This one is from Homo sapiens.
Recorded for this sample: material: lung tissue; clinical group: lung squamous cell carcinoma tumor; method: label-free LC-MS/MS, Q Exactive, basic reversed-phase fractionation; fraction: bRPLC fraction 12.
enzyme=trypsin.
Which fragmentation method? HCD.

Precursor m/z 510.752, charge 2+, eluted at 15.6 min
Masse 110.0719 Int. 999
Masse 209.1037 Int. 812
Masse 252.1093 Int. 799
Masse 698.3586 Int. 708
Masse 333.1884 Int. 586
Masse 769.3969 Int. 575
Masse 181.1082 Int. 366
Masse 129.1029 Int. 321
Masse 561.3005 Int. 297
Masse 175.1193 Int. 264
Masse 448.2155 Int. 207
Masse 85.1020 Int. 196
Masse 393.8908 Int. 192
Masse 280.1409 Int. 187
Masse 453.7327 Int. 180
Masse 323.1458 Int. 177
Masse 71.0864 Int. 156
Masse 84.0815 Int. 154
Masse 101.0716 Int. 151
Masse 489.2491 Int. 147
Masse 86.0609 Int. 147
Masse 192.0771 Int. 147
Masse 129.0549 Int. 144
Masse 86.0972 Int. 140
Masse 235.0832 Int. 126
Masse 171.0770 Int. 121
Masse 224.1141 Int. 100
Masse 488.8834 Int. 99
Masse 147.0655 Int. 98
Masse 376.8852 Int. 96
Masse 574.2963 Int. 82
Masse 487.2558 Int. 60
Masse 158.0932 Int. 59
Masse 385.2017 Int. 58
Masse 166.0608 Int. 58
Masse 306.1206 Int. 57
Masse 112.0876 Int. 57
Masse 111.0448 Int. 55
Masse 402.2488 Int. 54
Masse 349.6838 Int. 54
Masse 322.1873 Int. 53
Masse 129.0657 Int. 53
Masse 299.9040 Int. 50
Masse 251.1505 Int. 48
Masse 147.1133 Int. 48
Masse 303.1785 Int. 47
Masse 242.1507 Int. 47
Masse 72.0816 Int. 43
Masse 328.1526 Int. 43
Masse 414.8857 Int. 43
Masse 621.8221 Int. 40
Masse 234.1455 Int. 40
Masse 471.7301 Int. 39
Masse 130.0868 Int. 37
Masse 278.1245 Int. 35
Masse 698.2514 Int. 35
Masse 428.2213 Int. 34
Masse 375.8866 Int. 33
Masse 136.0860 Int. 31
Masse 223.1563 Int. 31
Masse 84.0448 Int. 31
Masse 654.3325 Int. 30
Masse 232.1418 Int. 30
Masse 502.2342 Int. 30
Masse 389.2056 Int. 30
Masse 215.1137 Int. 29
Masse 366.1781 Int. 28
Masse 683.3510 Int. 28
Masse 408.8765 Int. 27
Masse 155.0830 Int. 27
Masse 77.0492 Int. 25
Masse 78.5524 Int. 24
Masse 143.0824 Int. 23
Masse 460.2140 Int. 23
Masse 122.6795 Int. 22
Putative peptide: [Carbamyl]-AHAHLDTGR [firm, 99%]
Mods: carbamylation on the N-terminus | Calculated monoisotopic mass: 1019.4897 Da | Share of listed intensity explained: 63% | Species: Homo sapiens | Neutral mass: 1019.489 Da
Ions assigned:
imm L/I: 86.0972
imm H: 110.0719
imm R-NH3: 112.0876
y1-NH3: 158.0932
y1: 175.1193
int(HA-CO): 181.1082
int(HA): 209.1037
y2-NH3: 215.1137
int(HL-CO): 223.1563
a2: 224.1141
y2: 232.1418
int(HL): 251.1505
b2: 252.1093
int(AHL): 322.1873
b3: 323.1458
y3: 333.1884
y6^2: 349.6838
int(HLD): 366.1781
y7^2: 385.2017
y4: 448.2155
y8^2: 453.7327
y5: 561.3005
y6: 698.3586
y7: 769.3969